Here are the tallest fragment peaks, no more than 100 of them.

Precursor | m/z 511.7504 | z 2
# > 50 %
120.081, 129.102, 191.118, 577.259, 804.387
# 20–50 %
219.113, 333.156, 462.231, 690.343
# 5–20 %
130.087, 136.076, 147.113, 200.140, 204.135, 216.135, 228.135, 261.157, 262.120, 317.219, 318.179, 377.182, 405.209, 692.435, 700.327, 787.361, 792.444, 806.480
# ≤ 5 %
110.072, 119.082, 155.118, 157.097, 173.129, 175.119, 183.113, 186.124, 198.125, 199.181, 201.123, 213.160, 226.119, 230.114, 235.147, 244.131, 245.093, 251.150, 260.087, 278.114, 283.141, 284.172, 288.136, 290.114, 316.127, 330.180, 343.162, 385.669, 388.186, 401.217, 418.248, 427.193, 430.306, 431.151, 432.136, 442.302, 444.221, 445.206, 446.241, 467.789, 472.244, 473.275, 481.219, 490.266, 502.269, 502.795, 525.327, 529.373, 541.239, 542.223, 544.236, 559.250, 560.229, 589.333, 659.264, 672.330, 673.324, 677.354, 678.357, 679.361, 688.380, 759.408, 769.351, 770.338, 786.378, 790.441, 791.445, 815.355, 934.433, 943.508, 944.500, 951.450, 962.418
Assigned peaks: 147.113 = y1 +K, 261.157 = y2 +N, 318.179 = y3 +G, 405.209 = y4 +S, 462.231 = y5 +G, 577.259 = y6 +D, 690.343 = y7 +I, 804.387 = y8 +N, 951.450 = y9 +F, 219.113 = b2 +AF, 333.156 = b3 +N, 446.241 = b4 +I, 129.102 = y1-H2O, 130.087 = y1-NH3, 244.131 = y2-NH3, 388.186 = y4-NH3, 444.221 = y5-H2O, 445.206 = y5-NH3, 559.250 = y6-H2O, 560.229 = y6-NH3, 672.330 = y7-H2O, 786.378 = y8-H2O, 787.361 = y8-NH3, 934.433 = y9-NH3, 316.127 = b3-NH3, 544.236 = b5-NH3, 191.118 = a2, 418.248 = a4, 200.140 = internal-NI-CO, 228.135 = internal-NI, 260.087 = internal-DGS, 262.120 = internal-FN, 343.162 = internal-NID, 120.081 = imm F
Candidates, best first:
  AFNIDGSGNK 0.99
Mods: none | Elemental formula: C43H67N13O16 | Theoretical neutral mass: 1021.4829 Da | Error: +3.3 ppm | From protein: Possible methyltransferase related protein (MMP1717, Q6LWJ2) | Position in protein: 2-11 | Taxon: Methanococcus maripaludis | Measured neutral mass: 1021.486 Da
Likely interfering peptide: SKNYVLLGK, charge 2, m/z 511.31; its peaks: 204.135 = y2, 216.135 = b2, 317.219 = y3, 330.180 = b3, 430.306 = y4, 529.373 = y5, 692.435 = y6, 806.480 = y7

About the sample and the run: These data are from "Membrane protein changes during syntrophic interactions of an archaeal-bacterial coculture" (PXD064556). The study covers Nitratidesulfovibrio vulgaris str. Hildenborough and Methanococcus maripaludis S2. Recorded for this sample: treatment: monoculture; material: whole cells; medium: CCMA medium, anaerobic, 37 °C; time: stationary phase. The protein sample was treated with trypsin for digestion. The spectra come from Orbitrap Exploris 480, and fragmentation was by HCD.